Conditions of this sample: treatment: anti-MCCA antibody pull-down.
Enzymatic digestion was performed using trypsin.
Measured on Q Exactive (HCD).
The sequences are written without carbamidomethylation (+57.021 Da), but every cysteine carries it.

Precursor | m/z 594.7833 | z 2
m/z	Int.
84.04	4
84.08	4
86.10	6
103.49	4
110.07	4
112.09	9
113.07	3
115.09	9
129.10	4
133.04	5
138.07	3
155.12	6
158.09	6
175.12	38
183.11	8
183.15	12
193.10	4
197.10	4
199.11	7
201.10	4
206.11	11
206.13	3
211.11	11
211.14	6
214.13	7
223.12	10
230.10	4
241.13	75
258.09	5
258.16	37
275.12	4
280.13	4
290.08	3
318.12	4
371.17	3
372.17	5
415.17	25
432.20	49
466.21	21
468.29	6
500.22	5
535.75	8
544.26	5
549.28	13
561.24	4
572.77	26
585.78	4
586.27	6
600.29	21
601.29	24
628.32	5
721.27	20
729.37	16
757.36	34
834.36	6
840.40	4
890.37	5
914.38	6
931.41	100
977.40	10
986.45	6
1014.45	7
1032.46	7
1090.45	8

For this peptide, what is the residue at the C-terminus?
R, that is, arginine.

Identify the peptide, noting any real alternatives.
TRPICEPCR
Estimated probability: 99%

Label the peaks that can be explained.
Imm-E-H2O (84.04); Imm-L/I (86.10); Imm-R-NH3 (112.09); Imm-C(cam) (133.04); y1-NH3+ (158.09); y1+ (175.12); internal PI-CO (183.15); internal PI (211.14); internal PC-CO (230.10); b2-NH3+ (241.13); internal PC (258.09); b2+ (258.16); internal CE (290.08); y2-NH3+ (318.12); internal PIC (371.17); y3-NH3+ (415.17); y3+ (432.20); y7++ (466.21); b4+ (468.29); internal PICE (500.22); y8-NH3++ (535.75); y8++ (544.26); y4+ (561.24); precursor-NH3++ (586.27); b5+ (628.32); y5+ (721.27); a6+ (729.37); b6+ (757.36); y6+ (834.36); y7-NH3+ (914.38); y7+ (931.41); a8+ (986.45); b8+ (1014.45)

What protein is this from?
Keratin associated protein 2-20 (Krtap2-20, A0PK51), residues 55 to 63 (shared; other genes: 1).